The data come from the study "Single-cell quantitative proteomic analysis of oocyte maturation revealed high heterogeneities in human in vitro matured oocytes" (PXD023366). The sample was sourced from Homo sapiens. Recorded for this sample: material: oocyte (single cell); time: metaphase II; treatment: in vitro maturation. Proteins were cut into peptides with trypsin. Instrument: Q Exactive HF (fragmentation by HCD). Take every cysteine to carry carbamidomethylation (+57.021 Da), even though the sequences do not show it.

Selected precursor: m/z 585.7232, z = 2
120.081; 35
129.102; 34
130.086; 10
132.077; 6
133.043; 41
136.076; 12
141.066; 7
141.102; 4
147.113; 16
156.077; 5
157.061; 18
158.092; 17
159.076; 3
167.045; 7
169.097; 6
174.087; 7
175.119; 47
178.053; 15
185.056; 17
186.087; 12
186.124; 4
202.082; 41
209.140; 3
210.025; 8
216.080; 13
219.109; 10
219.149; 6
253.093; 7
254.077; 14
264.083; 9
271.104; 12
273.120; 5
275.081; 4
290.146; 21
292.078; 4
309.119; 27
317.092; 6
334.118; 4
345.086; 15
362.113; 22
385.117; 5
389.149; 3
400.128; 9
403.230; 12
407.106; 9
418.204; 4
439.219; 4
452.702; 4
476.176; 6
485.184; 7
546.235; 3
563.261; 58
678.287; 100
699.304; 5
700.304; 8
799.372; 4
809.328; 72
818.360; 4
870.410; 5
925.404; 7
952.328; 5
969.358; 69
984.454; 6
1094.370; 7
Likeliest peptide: SNCMDCLDR (0.99)
Mods: only the fixed ones
Formula: C42H71N15O18S3
Precursor mass error: +4.7 ppm
Bonds covered: 7 of 8
From protein: Phosphatidylinositol-3-phosphatase SAC1 (SACM1L, Q9NTJ5)
Protein positions: 387-395
Protein's organism: Homo sapiens
Ion assignments: 175.119 -> y1, 290.146 -> y2, 403.230 -> y3, 563.261 -> y4, 678.287 -> y5, 809.328 -> y6, 969.358 -> y7, 485.184 -> y7++, 202.082 -> b2, 362.113 -> b3, 158.092 -> y1-NH3, 273.120 -> y2-NH3, 546.235 -> y4-NH3, 952.328 -> y7-NH3, 476.176 -> y7-H2O++, 185.056 -> b2-NH3, 345.086 -> b3-NH3, 174.087 -> a2, 334.118 -> a3, 264.083 -> CM-CO internal, 275.081 -> NC internal, 292.078 -> CM internal, 389.149 -> DCL internal, 407.106 -> CMD internal, 133.043 -> imm C(cam)